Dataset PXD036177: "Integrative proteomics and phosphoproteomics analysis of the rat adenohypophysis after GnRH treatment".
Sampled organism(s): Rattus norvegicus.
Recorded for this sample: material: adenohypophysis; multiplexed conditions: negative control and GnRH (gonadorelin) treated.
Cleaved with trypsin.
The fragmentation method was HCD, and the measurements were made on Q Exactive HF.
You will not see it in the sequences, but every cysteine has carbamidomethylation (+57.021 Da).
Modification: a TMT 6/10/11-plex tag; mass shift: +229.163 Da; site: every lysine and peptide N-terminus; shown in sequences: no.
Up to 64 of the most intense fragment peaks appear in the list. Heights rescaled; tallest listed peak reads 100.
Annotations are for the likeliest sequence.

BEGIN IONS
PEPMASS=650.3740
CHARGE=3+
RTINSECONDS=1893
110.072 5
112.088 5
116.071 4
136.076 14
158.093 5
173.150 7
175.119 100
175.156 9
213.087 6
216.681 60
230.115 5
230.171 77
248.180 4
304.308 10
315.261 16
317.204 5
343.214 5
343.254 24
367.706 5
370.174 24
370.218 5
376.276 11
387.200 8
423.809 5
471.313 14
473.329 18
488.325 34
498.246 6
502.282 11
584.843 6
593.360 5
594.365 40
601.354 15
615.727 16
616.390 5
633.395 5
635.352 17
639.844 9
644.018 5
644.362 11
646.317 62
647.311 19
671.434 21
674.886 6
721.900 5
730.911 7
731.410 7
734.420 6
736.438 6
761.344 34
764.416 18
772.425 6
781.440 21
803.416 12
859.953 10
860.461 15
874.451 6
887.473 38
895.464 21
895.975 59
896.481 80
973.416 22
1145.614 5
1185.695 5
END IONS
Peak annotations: 376.276 y1 +K, 473.329 y2 +P, 671.434 y4 +PT, 1185.695 y8, 593.360 y8²⁺, 674.886 y9²⁺ +Y, 781.440 y11²⁺ +NV, 317.204 b1 +S, 502.282 b3 +AN, 601.354 b4 +V, 764.416 b5 +Y, 639.844 b9²⁺, 584.843 y8-NH3²⁺, 772.425 y11-H2O²⁺, 644.362 precursor-H2O³⁺, 112.088 Imm-R-NH3, 136.076 Imm-Y, 230.171 tag ion
Peptide call: SANVYPNFRPTPK, probability 99%
Modified residues: only the fixed ones; Molecular formula: C84[13C]8H143N21[15N]2O23; Calculated monoisotopic mass: 1948.0936 Da; Intensity explained: 24%; Backbone bonds with an ion: 8 of 12; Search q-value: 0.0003; Neutral mass: 1948.100 Da; Order not shown by the fragments: P6-R9, P10-T11